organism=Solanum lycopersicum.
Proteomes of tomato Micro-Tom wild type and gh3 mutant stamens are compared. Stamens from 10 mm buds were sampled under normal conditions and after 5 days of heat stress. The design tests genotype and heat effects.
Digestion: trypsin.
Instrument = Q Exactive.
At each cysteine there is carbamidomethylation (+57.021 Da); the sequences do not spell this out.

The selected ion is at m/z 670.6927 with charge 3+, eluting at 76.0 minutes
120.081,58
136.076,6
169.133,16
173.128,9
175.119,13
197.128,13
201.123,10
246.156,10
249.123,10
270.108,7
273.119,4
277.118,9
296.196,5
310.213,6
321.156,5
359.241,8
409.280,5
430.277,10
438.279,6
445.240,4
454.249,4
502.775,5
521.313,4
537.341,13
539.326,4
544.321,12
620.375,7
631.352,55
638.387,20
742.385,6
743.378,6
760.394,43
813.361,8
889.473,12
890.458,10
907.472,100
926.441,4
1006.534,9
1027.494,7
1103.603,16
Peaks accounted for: 175.119 y1 +R, 246.156 y2 +A, 359.241 y3 +I, 430.277 y4 +A, 544.321 y5 +N, 631.352 y6 +S, 760.394 y7 +E, 1006.534 y9 +VF, 197.128 b2 +VP, 296.196 b3 +V, 409.280 b4 +L, 537.341 b5 +Q, 638.387 b6 +T, 1103.603 b11, 742.385 y7-H2O, 620.375 b6-H2O, 889.473 b9-H2O, 890.458 b9-NH3, 169.133 a2, 249.123 internal FE-CO, 270.108 internal PDG, 273.119 internal SNA, 277.118 internal FE, 310.213 internal PVL, 120.081 imm(F)
Call: VPVLQTPDGPVFESNAIAR, firm, 99%
PTMs: none; Calculated mass: 2009.0582 Da; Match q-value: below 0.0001; Source protein: Uncharacterized protein (LOC101248107, A0A3Q7GQM4); Protein's organism: Solanum lycopersicum; Measured neutral mass: 2009.056 Da; Order not fixed by the main ion series: V1-P2, P7-P10